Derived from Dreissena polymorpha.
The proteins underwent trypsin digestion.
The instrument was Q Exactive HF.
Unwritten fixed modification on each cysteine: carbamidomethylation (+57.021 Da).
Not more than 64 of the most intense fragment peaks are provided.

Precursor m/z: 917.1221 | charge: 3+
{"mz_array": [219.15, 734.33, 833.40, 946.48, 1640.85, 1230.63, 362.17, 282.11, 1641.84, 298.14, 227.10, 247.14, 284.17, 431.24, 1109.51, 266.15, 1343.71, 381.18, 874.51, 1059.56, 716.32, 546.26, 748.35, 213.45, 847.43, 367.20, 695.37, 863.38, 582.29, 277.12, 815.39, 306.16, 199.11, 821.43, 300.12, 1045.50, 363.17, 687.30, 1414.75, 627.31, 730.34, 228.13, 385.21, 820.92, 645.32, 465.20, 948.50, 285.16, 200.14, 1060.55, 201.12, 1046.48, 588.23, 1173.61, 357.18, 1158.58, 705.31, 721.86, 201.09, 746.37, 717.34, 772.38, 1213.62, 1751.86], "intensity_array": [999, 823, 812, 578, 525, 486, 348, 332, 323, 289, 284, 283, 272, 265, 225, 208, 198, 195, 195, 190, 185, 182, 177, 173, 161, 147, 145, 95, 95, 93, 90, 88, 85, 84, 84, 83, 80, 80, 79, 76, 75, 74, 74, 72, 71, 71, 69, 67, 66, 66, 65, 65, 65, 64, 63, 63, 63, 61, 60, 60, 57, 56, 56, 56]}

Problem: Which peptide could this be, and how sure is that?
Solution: FVDPSVTSFEPEALGNLIVGMDFHK - 0.99

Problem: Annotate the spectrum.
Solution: y2+ at 284.17; y3+ at 431.24; y6+ at 734.33; y8+ at 946.48; y9+ at 1059.56; y10+ at 1173.61; y11+ at 1230.63; y12+ at 1343.71; y13+ at 1414.75; y15+ at 1640.85; y15++ at 820.92; b2+ at 247.14; b3+ at 362.17; b5+ at 546.26; b6+ at 645.32; b7+ at 746.37; b8+ at 833.40; b10+ at 1109.51; y6-H2O+ at 716.32; y11-NH3+ at 1213.62; y16-H2O+ at 1751.86; b6-H2O+ at 627.31; b8-H2O+ at 815.39; a2+ at 219.15; internal EP-CO at 199.11; internal NL-CO at 200.14; internal EA at 201.09; internal VT at 201.12; internal EP at 227.10; internal NL at 228.13; internal FE at 277.12; internal DPS-H2O at 282.11; internal PEA at 298.14; internal DPS at 300.12; internal PSVT at 385.21; internal TSFE at 465.20; internal PEALGN at 582.29; y15++ M+1 at 821.43

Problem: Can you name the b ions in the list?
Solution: b2, b3, b5, b6, b7, b8 and b10.

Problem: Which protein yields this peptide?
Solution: Calcium/calmodulin-dependent protein kinase II association-domain domain-containing protein (DPMN_037043, A0A9D4MBW7), residues 128 to 152.

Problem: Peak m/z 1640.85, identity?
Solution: m/z 1640.85 is identified as y15+, representing the last 15 residues (PEALGNLIVGMDFHK), charge 1+.